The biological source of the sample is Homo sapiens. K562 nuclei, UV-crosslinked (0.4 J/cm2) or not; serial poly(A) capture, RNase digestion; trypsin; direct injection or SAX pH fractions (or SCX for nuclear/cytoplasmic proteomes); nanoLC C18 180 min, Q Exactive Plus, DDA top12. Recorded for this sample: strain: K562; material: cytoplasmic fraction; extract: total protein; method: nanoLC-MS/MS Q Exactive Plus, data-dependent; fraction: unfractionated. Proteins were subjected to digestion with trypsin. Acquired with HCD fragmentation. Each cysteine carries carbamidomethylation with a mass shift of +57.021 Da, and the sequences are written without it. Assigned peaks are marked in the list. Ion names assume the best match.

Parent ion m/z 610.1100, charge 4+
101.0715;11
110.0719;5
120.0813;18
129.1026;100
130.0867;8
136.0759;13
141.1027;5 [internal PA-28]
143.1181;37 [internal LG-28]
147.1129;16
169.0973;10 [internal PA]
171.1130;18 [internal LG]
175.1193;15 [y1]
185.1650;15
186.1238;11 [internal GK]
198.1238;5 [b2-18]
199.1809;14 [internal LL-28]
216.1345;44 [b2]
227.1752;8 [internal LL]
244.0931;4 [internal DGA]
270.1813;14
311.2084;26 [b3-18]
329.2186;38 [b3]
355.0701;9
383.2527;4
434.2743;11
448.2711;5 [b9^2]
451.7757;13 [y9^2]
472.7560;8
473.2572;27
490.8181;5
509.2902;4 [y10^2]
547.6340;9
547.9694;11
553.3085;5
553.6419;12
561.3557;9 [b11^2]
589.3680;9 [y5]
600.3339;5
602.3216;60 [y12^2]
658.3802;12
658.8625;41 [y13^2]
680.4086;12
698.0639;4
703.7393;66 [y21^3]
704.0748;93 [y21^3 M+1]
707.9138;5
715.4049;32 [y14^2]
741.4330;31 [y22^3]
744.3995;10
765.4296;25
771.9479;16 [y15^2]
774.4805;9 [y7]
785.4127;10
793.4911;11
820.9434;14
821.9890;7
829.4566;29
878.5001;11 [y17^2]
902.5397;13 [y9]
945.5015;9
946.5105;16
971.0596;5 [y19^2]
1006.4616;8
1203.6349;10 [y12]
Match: SKLPAGKNVLLLGEDGAGKTSLIR (prob. 99%)
Chemical formula: C107H189N31O33
Error: +1.8 ppm
Bond coverage: 13 of 23
Observed mass: 2436.411 Da
Order not fixed by the main ion series: S1-K2, P4-A5, G6-K7, N8-V9, G13-E14, G16-A17, G18-K19, T20-I23